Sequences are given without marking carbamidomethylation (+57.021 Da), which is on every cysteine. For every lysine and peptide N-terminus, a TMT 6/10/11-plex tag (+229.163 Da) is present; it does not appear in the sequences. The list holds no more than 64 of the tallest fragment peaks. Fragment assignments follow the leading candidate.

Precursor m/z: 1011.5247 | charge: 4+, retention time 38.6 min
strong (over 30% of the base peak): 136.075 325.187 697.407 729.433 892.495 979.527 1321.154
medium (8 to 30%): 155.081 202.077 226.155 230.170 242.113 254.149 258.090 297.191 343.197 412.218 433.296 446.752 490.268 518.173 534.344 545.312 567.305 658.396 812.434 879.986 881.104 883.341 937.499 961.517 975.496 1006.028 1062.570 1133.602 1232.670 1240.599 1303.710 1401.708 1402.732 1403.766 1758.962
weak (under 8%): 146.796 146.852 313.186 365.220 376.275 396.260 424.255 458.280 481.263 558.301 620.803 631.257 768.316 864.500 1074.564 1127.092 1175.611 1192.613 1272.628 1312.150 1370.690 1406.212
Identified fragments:
- y_1 +K, 376.28
- y_2 +G, 433.30
- y_3 +T, 534.34
- y_4 +Y, 697.41
- y_5 +D, 812.43
- y_6 +Y, 975.50
- y_7 +V, 1074.56
- y_8 +T, 1175.61
- y_10 +PE, 1401.71
- y_11 +K, 1758.96
- y_11++, 879.99
- y_12++ +D, 937.50
- y_13++ +H, 1006.03
- y_14++ +I, 1062.57
- y_15++ +E, 1127.09
- y_16++ +M, 1192.61
- y_17++ +C, 1272.63
- y_18++ +P, 1321.15
- y_18+++, 881.10
- y_19++ +V, 1370.69
- y_20++ +A, 1406.21
- b_2 +DL, 458.28
- b_3 +S, 545.31
- b_4 +L, 658.40
- b_5 +A, 729.43
- b_6 +Y, 892.50
- b_7 +S, 979.53
- b_9 +PG, 1133.60
- b_10 +V, 1232.67
- b_11 +A, 1303.71
- y_18-H2O++, 1312.15
- b_7-H2O, 961.52
- a_6, 864.50
- internal PG, 155.08
- internal SPG, 242.11
- internal PGV, 254.15
- internal PC, 258.09
- internal PGVA, 325.19
- internal PGVAV, 424.26
- internal PCME, 518.17
- internal PCMEI, 631.26
- internal PCMEIH, 768.32
- imm. Y, 136.08
- cleaved tag, 230.17
Interpretation: DLSLAYSPGVAVPCMEIHDKPETVYDYTGK
ID confidence: 99%
Mods: only the fixed ones
Calculated monoisotopic mass: 4042.0676 Da
Matched intensity: 82%
Bond coverage: 26 of 29
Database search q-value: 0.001
Neutral mass: 4042.070 Da
Order not shown by the fragments: D1-L2, P8-G9, P21-E22

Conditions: Sample from Chryseobacterium sp. P567. Recorded for this sample: strain: WX1; material: cells; time: 24 h; medium: doxycycline degradation medium. Proteins were subjected to digestion with trypsin. Instrument used: Orbitrap Exploris 480. Fragmentation used: HCD.